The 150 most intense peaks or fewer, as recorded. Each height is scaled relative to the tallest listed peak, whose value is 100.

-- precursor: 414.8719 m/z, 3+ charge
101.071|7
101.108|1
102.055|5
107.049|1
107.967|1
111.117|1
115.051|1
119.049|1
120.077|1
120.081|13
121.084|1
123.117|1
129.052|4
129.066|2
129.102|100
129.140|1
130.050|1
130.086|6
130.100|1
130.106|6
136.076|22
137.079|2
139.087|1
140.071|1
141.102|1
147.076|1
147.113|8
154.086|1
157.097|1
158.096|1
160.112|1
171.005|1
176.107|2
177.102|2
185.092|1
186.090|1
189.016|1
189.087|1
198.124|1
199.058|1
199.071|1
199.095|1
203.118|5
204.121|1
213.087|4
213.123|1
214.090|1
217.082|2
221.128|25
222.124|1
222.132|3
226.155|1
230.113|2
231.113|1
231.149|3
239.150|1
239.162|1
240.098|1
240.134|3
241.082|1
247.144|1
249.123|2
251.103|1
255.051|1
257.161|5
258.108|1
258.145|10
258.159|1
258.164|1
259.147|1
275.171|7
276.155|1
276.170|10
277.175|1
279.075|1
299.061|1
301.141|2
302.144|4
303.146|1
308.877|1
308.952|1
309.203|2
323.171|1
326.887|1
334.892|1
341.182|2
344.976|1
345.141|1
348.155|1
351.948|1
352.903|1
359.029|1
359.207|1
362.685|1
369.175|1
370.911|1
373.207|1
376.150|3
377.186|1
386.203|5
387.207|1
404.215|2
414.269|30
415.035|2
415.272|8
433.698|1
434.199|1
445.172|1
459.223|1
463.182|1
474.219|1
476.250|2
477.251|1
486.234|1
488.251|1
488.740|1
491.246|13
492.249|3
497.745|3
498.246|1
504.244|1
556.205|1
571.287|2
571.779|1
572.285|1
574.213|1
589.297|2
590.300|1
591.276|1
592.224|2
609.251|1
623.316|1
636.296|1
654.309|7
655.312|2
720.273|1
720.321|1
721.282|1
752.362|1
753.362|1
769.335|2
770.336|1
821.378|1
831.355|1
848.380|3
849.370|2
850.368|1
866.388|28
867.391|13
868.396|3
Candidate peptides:
  TFKPDYSEQK, confident
Formula: C56H83N13O19
Calculated mass: 1241.5928 Da
Precursor mass error: +0.8 ppm
Cleavages seen: 8 of 9
Source protein: FMR1-interacting protein NUFIP2 (NUFIP2, Q7Z417)
Residues: 260-269
Organism: Homo sapiens
Order taken from the database: T1-F2
Fragment annotation: 129.102 is y1-H2O; 866.388 is y7; 221.128 is a2; 136.076 is immonium Y; 867.391 is y7 isotope; 120.081 is immonium F; 491.246 is y4; 276.170 is int. FK; 258.145 is y2-NH3; 147.113 is y1; 275.171 is y2; 101.071 is immonium Q; 654.309 is y5; 130.086 is y1-NH3; 102.055 is immonium E; 257.161 is y2-H2O; 386.203 is y3-H2O; 213.087 is int. PD; 868.396 is y7 2nd isotope; 222.132 is a2 isotope; 492.249 is y4 isotope; 848.380 is y7-H2O; 376.150 is int. PDY; 497.745 is y8^2; 589.297 is b5; 249.123 is b2; 592.224 is int. PDYSE; 769.335 is y6; 230.113 is int. EQ-CO; 849.370 is y7-NH3; 341.182 is int. KPD; 404.215 is y3; 217.082 is int. SE; 137.079 is immonium Y isotope; 655.312 is y5 isotope; 259.147 is y2-NH3 isotope; 504.244 is int. KPDY; 433.698 is y7^2; 231.113 is b2-H2O; 498.246 is y8^2 isotope; 850.368 is y7-NH3 isotope; 226.155 is int. KP; 121.084 is immonium F isotope; 463.182 is int. PDYS; 770.336 is y6 isotope; 101.108 is immonium K; 387.207 is y3-H2O isotope; 590.300 is b5 isotope; 189.087 is int. SE-CO; 434.199 is y7^2 isotope; 488.740 is y8-H2O^2; 345.141 is int. SEQ; 199.071 is int. SE-H2O; 277.175 is int. FK isotope; 251.103 is int. YS; 185.092 is int. PD-CO; 636.296 is y5-H2O; 488.251 is int. FKPD; 752.362 is b6; 240.098 is int. EQ-H2O; 359.207 is b3-H2O; 258.108 is int. EQ; 214.090 is int. PD isotope; 821.378 is b7-H2O; 753.362 is b6 isotope; 474.219 is y4-NH3

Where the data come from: Sample source (organism): Homo sapiens. Ni-NTA purification of 6His-SUMO2(T90K) conjugates from HEK293 cell lysates, Lys-C (optionally Glu-C) digestion, anti-diGly-lysine peptide immunoprecipitation, LC-MS/MS on Q Exactive. Experimental condition: material: cells; method: Q Exactive LC-MS/MS. These are HCD spectra.